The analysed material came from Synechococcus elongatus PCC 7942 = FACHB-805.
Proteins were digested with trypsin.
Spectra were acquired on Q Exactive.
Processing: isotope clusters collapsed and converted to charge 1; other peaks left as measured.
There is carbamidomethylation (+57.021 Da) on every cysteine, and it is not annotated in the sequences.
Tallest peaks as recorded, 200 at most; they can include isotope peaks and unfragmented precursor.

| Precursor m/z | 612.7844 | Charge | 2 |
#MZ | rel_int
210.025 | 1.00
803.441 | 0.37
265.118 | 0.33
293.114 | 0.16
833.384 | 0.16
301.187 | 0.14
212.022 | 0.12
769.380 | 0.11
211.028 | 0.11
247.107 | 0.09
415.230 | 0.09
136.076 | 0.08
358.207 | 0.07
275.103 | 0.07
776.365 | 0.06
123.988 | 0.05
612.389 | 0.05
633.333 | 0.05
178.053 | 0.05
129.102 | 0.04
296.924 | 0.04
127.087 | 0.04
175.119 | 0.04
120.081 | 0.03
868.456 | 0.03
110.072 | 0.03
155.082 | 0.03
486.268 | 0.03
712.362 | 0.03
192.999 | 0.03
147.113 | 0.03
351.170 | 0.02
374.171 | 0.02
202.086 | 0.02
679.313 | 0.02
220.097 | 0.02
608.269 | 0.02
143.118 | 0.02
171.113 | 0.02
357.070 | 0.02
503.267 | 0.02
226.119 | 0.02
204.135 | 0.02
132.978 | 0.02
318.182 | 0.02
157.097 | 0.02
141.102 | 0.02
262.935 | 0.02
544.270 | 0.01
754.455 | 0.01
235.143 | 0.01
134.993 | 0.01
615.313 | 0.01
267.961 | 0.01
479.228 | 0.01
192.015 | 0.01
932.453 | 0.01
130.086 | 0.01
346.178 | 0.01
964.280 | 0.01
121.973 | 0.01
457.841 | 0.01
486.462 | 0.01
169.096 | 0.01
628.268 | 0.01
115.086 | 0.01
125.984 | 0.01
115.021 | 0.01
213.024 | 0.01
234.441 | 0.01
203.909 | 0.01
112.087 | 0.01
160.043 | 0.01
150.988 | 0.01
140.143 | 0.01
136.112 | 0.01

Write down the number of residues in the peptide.
Residues: 11.

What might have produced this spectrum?
EYVGPAEQGM[Oxidation]K [firm, 99%]

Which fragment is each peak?
y1-H2O (129.102); y1-NH3 (130.086); Imm-Y (136.076); y1 (147.113); internal GPA (226.119); a2 (265.118); b2-H2O (275.103); b2 (293.114); y3 (351.170); b3-H2O (374.171); y4-CH4SO (415.230); y4 (479.228); y5-CH4SO (544.270); y5 (608.269); y6-CH4SO (615.313); y6 (679.313); y7-CH4SO (712.362); y8-CH4SO (769.380); y7 (776.365); y8 (833.384); y9-CH4SO (868.456); y9 (932.453)